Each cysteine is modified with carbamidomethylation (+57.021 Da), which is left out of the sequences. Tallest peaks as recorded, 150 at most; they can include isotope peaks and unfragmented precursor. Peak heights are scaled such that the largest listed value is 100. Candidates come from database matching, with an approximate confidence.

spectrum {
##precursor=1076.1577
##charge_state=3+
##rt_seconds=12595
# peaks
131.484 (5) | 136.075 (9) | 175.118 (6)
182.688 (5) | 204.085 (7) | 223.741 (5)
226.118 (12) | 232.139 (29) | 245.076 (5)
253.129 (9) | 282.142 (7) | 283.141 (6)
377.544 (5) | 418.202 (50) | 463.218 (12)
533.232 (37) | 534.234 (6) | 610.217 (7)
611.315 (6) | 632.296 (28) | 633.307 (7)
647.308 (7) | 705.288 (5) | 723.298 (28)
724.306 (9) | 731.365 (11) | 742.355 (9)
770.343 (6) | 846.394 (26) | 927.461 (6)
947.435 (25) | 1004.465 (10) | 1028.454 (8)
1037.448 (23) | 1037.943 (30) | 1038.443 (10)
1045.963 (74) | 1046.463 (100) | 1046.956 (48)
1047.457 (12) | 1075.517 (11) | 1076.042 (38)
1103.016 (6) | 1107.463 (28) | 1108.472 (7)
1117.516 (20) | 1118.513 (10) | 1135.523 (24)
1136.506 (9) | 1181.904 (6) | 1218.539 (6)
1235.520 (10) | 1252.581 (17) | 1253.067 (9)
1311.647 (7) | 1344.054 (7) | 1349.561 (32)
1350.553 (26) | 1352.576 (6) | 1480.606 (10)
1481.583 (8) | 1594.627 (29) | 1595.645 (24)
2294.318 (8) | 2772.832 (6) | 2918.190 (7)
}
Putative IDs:
- YALDEMPTTLPQGTINMNQCTDVVDGEGR as its M+1 isotope (prob. 90%)
Modifications: only the fixed ones | Bonds covered: 16 of 28 | Protein's organism: Homo sapiens | Neutral mass: 3225.451 Da (M+1 peak) | Order not fixed by the main ion series: Y1-D4, E5-M6, P7-L10, P11-I15, G26-E27
What each peak is:
136.075 immonium Y
175.118 y1
226.118 PQ internal
232.139 y2
245.076 DE internal
283.141 PQG internal
418.202 y4
463.218 b4
533.232 y5
534.234 y5 M+1
611.315 PQGTIN internal
632.296 y6
705.288 b6-H2O
723.298 b6
724.306 b6 M+1
731.365 y7
846.394 y8
947.435 y9
1037.448 y19-NH3++
1037.943 y19-NH3++ M+1
1038.443 y19-NH3++ M+2
1045.963 y19++
1046.463 y19++ M+1
1046.956 y19++ M+2
1047.457 y19++ M+3
1107.463 y10
1108.472 y10 M+1
1117.516 b10-H2O
1118.513 b10-H2O M+1
1135.523 b10
1235.520 y11
1349.561 y12
1350.553 y12 M+1
1480.606 y13
1594.627 y14

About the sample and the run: The sample under study is from Homo sapiens. Sample conditions: fraction: 06. For digestion, trypsin was used. Frag. method: HCD.